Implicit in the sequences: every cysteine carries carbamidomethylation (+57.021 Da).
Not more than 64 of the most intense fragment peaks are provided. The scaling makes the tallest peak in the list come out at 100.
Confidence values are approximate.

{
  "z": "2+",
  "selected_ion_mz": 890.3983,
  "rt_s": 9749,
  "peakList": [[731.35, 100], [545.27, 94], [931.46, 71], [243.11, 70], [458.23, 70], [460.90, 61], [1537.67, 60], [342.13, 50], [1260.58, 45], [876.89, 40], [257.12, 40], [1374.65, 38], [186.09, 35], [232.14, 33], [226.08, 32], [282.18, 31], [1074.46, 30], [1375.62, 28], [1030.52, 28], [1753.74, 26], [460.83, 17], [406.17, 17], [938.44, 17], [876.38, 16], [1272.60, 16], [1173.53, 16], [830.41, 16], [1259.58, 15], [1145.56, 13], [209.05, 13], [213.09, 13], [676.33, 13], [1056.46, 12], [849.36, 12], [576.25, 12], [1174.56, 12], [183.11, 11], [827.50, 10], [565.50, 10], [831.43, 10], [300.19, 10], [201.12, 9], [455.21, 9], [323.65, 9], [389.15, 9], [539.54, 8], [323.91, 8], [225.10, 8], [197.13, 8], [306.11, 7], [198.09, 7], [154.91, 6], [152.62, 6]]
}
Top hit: NQYDNDVTVWSPQ[+0.9840]GR
Confidence: 0.99
Modified residues: deamidation on Q13
Monoisotopic mass: 1778.7860 Da
Bond coverage: 11 of 14
Source protein: Proteasome subunit alpha type-1 (PSMA1, P25786)
Location: 4-18
Observed mass: 1778.782 Da
Order taken from the database: N1-Q2, P12-Q13, G14-R15
Ions assigned: 183.11 [internal-VT-H2O], 201.12 [internal-VT], 225.10 [b2-H2O], 226.08 [b2-NH3], 232.14 [y2], 243.11 [b2], 282.18 [internal-VTV-H2O], 300.19 [internal-VTV], 389.15 [b3-NH3], 406.17 [b3], 458.23 [y4], 545.27 [y5], 731.35 [y6], 830.41 [y7], 931.46 [y8], 1030.52 [y9], 1145.56 [y10], 1259.58 [y11], 1374.65 [y12], 1537.67 [y13]

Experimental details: Sample source (organism): Homo sapiens. Conditions of this sample: strain: U2OS; material: whole cell lysate; method: SILAC (light vs heavy arginine), Q Exactive Top10 DDA. For digestion, trypsin was used. MS2 fragmentation method: HCD.